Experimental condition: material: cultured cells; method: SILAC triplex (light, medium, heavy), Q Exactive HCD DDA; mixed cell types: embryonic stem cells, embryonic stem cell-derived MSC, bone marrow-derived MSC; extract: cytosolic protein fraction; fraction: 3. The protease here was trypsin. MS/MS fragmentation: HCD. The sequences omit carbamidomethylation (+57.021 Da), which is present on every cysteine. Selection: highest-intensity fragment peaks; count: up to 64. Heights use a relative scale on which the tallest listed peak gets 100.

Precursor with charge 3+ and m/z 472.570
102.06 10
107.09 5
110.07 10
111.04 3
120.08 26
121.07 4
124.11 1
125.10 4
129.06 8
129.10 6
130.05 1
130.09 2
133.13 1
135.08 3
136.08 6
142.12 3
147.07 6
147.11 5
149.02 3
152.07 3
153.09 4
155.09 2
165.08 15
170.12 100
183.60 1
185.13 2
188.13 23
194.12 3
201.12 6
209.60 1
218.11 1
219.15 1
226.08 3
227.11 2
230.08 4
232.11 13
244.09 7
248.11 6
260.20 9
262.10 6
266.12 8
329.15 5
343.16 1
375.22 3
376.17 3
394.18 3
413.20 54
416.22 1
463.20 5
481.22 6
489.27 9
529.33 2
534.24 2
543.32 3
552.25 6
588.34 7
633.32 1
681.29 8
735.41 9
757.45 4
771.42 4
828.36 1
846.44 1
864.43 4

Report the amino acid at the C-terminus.
K = lysine.

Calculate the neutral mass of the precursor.
Taking the proton mass 1.00728 off the m/z and then multiplying by 3 gives 1414.688 Da.

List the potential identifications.
* HQQSAEFVNDLK (prob. 99%)

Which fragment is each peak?
102.06 is E immonium; 110.07 is H immonium; 120.08 is F immonium; 129.10 is y1-H2O; 130.09 is y1-NH3; 147.11 is y1; 232.11 is b4-H2O^2; 260.20 is y2; 266.12 is b2; 329.15 is internal VND; 343.16 is internal NDL; 375.22 is y3; 376.17 is b3-H2O; 394.18 is b3; 463.20 is b4-H2O; 481.22 is b4; 489.27 is y4; 534.24 is b5-H2O; 552.25 is b5; 588.34 is y5; 681.29 is b6; 735.41 is y6; 828.36 is b7; 846.44 is y7-H2O

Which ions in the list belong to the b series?
b2, b3, b4, b5, b6 and b7.